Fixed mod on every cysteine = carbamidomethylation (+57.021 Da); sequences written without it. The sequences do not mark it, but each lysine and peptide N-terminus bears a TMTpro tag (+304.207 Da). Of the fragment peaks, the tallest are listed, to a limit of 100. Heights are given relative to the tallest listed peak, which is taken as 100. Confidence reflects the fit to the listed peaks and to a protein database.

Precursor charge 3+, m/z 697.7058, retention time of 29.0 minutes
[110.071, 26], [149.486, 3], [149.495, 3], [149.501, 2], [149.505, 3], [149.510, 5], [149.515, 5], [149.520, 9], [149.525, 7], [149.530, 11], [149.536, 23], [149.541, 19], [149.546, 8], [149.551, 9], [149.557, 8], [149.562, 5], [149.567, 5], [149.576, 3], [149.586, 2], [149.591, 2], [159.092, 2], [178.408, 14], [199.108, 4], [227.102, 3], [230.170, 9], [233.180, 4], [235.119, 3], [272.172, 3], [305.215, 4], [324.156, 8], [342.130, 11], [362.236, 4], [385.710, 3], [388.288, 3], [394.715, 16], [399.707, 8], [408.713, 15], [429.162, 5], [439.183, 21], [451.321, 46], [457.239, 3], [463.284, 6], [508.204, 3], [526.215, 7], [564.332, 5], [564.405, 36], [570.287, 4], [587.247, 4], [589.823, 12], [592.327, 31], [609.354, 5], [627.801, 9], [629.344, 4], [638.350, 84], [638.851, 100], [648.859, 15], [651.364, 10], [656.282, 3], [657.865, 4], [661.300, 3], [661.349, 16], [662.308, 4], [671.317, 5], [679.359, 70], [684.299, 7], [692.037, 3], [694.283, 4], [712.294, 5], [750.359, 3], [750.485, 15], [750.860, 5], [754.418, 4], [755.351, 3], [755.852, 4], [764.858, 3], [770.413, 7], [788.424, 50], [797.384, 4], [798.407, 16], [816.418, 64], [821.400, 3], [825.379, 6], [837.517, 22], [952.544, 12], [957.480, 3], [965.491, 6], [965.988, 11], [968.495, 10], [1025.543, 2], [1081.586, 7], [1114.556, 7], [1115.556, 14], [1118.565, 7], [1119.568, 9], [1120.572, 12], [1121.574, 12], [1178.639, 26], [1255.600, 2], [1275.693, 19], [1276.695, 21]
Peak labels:
y1+ +K	451.321
y2+ +L	564.405
y3+ +W	750.485
y4+ +S	837.517
y5+ +D	952.544
y6+ +E	1081.586
y7+ +P	1178.639
y7++	589.823
y8+ +P	1275.693
y8++	638.350
b1+ +G	362.236
b2+ +T	463.284
b3+ +E	592.327
b4+ +S	679.359
b5+ +H	816.418
b5++	408.713
b6++ +P	457.239
b8++ +PE	570.287
b9++ +D	627.801
b10++ +S	671.317
y8-H2O++	629.344
b4-H2O+	661.349
b5-H2O+	798.407
b5-H2O++	399.707
b10-H2O++	662.308
b11-H2O++	755.351
a3+	564.332
a4+	651.364
a5+	788.424
PE-CO internal	199.108
PE internal	227.102
HP internal	235.119
PPE internal	324.156
PED internal	342.130
PEDS internal	429.162
PPED internal	439.183
PPEDS internal	526.215
PPEDSW internal	712.294
imm H	110.071
imm W	159.092
tag ion	305.215
y8++ isotope	638.851
b11-H2O++ isotope	755.852
y8+ isotope	1276.695
Top hit: GTESHPPEDSWLK
Conf.: 99%
Other candidates: n/a
PTMs: only the fixed ones | Formula: C81[13C]14H145N19[15N]4O29 | Cleavages seen: 12 of 12 | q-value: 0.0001 | From protein: TGF-beta-activated kinase 1 and MAP3K7-binding protein 1 (TAB1, Q15750) | Neutral mass: 2090.096 Da | Residues whose order the peaks leave open: none

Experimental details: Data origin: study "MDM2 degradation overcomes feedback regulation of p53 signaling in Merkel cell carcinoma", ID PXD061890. The sample analysed here came from Homo sapiens. The proteins underwent trypsin digestion. Spectra from Orbitrap Fusion Lumos, fragmentation method HCD.